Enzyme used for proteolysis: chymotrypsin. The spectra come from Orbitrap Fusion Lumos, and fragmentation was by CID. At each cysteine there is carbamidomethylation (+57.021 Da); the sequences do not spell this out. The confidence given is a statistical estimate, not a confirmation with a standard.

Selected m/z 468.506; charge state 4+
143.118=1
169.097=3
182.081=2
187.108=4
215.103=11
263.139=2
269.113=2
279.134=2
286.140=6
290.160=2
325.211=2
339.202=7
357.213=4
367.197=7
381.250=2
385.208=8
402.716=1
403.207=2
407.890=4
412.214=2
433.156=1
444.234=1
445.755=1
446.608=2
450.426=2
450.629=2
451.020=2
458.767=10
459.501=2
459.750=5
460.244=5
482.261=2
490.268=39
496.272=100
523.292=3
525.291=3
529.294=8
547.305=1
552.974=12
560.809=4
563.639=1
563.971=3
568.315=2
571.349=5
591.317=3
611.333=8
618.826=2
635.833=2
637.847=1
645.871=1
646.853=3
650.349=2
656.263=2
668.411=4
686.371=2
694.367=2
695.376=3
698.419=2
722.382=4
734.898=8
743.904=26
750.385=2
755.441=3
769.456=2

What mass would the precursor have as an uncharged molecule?
A neutral mass of 1869.995 Da follows from (m/z − 1.00728) × 4.

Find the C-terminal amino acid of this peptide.
F (phenylalanine).

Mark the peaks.
325.211 [y5 2+], 525.291 [y9 2+], 560.809 [y10 2+], 611.333 [y11 2+], 407.890 [y11 3+], 646.853 [y12 2+], 695.376 [y13 2+], 743.904 [y14 2+], 496.272 [y14 3+], 529.294 [y15 3+], 552.974 [y16 3+], 591.317 [y17 3+], 215.103 [b2], 286.140 [b3], 385.208 [b4], 482.261 [b5], 650.349 [b7], 637.847 [y12-H2O 2+], 686.371 [y13-H2O 2+], 734.898 [y14-H2O 2+], 367.197 [b4-H2O], 187.108 [a2], 357.213 [a4], 169.097 [int(PA)]

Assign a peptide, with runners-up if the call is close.
VDAVPPATAVDADRKAKF
Probability correct: 0.99
Alternatives: none

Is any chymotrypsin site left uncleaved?
None were missed.